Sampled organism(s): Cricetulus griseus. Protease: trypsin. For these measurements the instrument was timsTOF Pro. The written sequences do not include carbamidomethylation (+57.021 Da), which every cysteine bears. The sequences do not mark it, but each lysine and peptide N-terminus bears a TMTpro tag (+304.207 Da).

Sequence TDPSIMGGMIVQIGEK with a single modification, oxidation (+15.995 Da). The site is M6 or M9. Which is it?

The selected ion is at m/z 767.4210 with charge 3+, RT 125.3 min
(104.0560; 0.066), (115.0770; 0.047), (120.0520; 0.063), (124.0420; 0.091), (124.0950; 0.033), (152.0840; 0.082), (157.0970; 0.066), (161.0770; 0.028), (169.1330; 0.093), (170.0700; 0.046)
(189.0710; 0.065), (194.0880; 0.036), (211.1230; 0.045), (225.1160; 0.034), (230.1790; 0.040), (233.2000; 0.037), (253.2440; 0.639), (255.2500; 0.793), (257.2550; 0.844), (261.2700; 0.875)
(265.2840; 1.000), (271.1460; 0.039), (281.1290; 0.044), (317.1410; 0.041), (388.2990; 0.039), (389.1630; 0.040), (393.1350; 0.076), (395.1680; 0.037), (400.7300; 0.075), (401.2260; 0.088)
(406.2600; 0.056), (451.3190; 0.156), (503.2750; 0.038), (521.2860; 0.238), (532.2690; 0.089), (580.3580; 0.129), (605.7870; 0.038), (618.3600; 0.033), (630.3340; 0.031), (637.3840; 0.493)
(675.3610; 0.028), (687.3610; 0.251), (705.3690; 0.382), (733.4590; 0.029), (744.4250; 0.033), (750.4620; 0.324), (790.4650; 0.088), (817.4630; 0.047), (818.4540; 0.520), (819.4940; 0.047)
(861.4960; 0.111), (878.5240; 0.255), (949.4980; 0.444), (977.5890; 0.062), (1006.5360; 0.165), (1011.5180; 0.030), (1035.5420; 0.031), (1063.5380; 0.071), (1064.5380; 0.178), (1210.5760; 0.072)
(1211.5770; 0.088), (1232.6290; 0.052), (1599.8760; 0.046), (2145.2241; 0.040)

The site of modification is M9; the peptide is TDPSIMGGM(ox)IVQIGEK. The ions b6 at 949.4980 and b8 at 1063.5380 fit M9 and not M6.

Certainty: 0.99
Fragment ions: 406.2600 b1; 451.3190 y1; 503.2750 b2-H2O; 521.2860 b2; 580.3580 y2; 637.3840 y3; 687.3610 b4-H2O; 705.3690 b4; 750.4620 y4; 790.4650 a5; 818.4540 b5; 861.4960 y5-NH3; 878.5240 y5; 949.4980 b6; 977.5890 y6; 1035.5420 a8; 1063.5380 b8; 1210.5760 b9; 1211.5770 b9 13C; 1599.8760 b13-CH4SO